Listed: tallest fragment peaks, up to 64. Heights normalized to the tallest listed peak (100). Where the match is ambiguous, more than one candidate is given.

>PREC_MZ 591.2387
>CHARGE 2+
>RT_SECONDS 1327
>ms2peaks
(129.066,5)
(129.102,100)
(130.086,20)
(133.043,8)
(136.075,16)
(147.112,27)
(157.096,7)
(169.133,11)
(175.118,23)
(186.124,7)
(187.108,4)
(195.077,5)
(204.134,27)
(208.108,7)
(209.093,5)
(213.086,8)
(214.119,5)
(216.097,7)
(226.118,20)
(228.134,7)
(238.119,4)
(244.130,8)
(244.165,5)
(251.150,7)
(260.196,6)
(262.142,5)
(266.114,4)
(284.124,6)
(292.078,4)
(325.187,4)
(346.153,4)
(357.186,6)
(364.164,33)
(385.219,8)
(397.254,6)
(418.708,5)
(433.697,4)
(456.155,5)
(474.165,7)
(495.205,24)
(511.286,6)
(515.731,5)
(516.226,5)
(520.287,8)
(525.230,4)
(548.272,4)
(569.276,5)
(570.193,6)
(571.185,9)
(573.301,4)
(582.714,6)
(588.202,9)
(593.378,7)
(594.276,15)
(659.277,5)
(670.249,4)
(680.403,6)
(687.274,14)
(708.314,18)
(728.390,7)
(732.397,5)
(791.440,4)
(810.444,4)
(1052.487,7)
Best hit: C(pyrocam)SDKNVMC(cam)GK (70%)
Observed mass: 1180.463 Da
Explained peaks:
- y1, 147.11
- y2, 204.13
- y3, 364.16
- y4, 495.21
- y5, 594.28
- y6, 708.31
- y7²⁺, 418.71
- b4, 474.17
- b5, 588.20
- b6, 687.27
- y1-H2O, 129.10
- y1-NH3, 130.09
- y2-H2O, 186.12
- y2-NH3, 187.11
- y3-H2O, 346.15
- b4-H2O, 456.16
- b5-H2O, 570.19
- b5-NH3, 571.19
- b6-NH3, 670.25
- a6, 659.28
- immonium C(cam), 133.04

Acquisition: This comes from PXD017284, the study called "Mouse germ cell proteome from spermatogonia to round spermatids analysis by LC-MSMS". The origin of the sample is Mus musculus. Recorded for this sample: material: male germ cells; time: round spermatids; fraction: fraction 1. The enzyme used for digestion was trypsin. For these measurements the instrument was Q Exactive HF and fragmentation was done by HCD.